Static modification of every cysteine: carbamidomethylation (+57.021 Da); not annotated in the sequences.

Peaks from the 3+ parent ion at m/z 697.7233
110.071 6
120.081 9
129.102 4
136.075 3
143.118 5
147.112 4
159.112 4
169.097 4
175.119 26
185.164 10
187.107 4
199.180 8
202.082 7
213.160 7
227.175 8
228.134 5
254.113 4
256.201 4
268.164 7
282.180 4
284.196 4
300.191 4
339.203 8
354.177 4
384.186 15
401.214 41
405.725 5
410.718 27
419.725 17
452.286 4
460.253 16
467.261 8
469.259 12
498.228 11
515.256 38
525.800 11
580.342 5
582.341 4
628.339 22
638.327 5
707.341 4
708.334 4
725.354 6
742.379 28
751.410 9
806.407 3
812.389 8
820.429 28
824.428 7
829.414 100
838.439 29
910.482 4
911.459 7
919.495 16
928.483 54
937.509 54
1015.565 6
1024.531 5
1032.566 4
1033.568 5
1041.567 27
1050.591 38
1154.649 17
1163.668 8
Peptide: IPGLAGAGNSVLLVSNLNPER
Confidence: secure, 98%
Explained intensity: 77% | Bonds covered: 14 of 20 | From protein: Polypyrimidine tract-binding protein 1 (PTBP1, P26599) | Location: 354-374 | Neutral mass: 2090.148 Da | Order taken from the database: I1-G3, L4-A5, G6-A7, G8-N9, P19-E20
Annotation: y1 (175.119) | y3 (401.214) | y4 (515.256) | y5 (628.339) | y6 (742.379) | y7 (829.414) | y8 (928.483) | y9 (1041.567) | y10 (1154.649) | b3 (268.164) | b5 (452.286) | b7 (580.342) | b9 (751.410) | b10 (838.439) | b11 (937.509) | b12 (1050.591) | b13 (1163.668) | y3-NH3 (384.186) | y4-NH3 (498.228) | y6-NH3 (725.354) | y7-NH3 (812.389) | y8-NH3 (911.459) | y9-NH3 (1024.531) | b11-H2O (919.495) | b12-NH3 (1033.568) | int(SV-CO) (159.112) | int(SV-H2O) (169.097) | int(VL-CO) (185.164) | int(SV) (187.107) | int(LL-CO) (199.180) | int(NS) (202.082) | int(VL) (213.160) | int(LL) (227.175) | int(NL) (228.134) | int(SVL-H2O) (282.180) | int(SVL) (300.191) | int(PGLA) (339.203) | int(PGLAGA) (467.261)

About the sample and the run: Sampled organism(s): Homo sapiens. The sample: run type: fraction series; strain: HCCLM3; material: cells; health: hepatocellular carcinoma; method: Q Exactive, data-dependent LC-MS/MS. Method used for fragmentation: HCD.